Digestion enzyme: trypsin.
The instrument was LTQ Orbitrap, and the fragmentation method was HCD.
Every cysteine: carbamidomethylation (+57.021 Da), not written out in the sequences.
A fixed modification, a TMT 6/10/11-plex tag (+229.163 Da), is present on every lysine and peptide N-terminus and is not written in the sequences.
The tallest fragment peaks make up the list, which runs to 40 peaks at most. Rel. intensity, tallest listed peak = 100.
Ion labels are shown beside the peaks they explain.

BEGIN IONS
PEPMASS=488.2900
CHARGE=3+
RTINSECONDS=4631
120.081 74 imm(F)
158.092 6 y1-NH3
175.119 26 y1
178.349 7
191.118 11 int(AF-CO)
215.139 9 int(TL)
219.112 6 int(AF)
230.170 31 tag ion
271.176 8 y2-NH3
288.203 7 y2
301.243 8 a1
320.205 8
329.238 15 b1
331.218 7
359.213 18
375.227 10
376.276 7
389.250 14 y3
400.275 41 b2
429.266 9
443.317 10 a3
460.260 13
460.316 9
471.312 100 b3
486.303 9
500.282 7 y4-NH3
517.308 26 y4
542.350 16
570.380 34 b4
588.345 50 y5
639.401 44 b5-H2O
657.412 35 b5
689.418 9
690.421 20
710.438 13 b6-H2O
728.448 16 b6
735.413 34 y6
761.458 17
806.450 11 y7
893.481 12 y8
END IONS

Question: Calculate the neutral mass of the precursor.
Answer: The neutral mass is 1461.848 Da, from (m/z − 1.00728) × 3.

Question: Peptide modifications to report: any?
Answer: No modifications to list.

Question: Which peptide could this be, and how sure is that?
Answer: VAAVSAFAQTLR [0.99]

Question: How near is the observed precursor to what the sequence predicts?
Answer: Error in ppm: -1.7 (calculated m/z 488.2908).

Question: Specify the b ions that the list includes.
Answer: b1, b2, b3, b4, b5 and b6.

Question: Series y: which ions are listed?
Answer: y1, y2, y3, y4, y5, y6, y7 and y8.